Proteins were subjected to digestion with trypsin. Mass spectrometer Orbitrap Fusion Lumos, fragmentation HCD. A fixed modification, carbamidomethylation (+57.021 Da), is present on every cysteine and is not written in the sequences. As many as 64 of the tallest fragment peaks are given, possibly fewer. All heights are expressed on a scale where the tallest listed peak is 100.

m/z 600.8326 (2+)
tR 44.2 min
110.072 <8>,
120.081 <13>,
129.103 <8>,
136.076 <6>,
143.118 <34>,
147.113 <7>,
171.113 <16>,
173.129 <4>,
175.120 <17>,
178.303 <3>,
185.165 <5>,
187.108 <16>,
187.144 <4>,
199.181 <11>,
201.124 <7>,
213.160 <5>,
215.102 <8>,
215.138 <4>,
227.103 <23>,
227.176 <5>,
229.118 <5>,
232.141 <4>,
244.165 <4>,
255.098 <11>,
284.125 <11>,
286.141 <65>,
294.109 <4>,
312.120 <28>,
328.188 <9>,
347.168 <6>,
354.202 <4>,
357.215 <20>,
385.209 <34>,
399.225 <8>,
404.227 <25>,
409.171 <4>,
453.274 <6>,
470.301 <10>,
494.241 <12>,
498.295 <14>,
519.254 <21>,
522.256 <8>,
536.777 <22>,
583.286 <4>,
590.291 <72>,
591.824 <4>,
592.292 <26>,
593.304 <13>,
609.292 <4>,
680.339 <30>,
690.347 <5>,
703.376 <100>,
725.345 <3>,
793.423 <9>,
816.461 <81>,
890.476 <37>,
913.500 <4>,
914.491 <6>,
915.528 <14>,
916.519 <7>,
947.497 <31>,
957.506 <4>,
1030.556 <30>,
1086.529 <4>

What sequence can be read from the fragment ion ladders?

For precursor m/z 600.8326 and charge 2+: neutral mass 1199.651 Da.

y series, read from the C-terminus, starting from water plus a proton (19.018):
y1 175.120: +156.102 = R
y2 232.141: +57.021 = G
y4 404.227: +172.086 = a gap that may be A + T (this step gives no order)
y5 519.254: +115.027 = D
y6 590.291: +71.037 = A
y7 703.376: +113.085 = L/I
y8 816.461: +113.085 = L/I
y9 915.528: +99.067 = V
y10 1030.556: +115.028 = D
What is left from the last y ion to MH+: 170.10 = a gap that may be A + V, or G + L/I (this step gives no order)

b series, read from the N-terminus, starting from a proton (1.007):
b2 171.113: +170.106 = a gap that may be A + V, or G + L/I (this step gives no order)
b3 286.141: +115.028 = D
b4 385.209: +99.068 = V
b5 498.295: +113.086 = L/I

Putting the steps together: [170.106]DVLLAD[172.086]GR. This is not a full sequence. I and L are not distinguished.

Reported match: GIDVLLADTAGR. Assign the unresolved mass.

- GI: calculated 170.106, observed 170.106
- TA: calculated 172.085, observed 172.086
Peptide mass: 1199.651 Da (calculated).

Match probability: 0.99
Fragment matches: 143.12 (a2), 171.11 (b2), 175.12 (y1), 185.17 (int(VL-CO)), 187.11 (int(DV-CO)), 199.18 (int(LL-CO)), 201.12 (int(ID-CO)), 213.16 (int(VL)), 215.10 (int(DV)), 227.18 (int(LL)), 229.12 (int(ID)), 232.14 (y2), 286.14 (b3), 328.19 (int(IDV)), 357.22 (a4), 385.21 (b4), 404.23 (y4), 470.30 (a5), 498.30 (b5), 519.25 (y5), 590.29 (y6), 591.82 (p-H2O++), 703.38 (y7), 816.46 (y8), 915.53 (y9), 1030.56 (y10)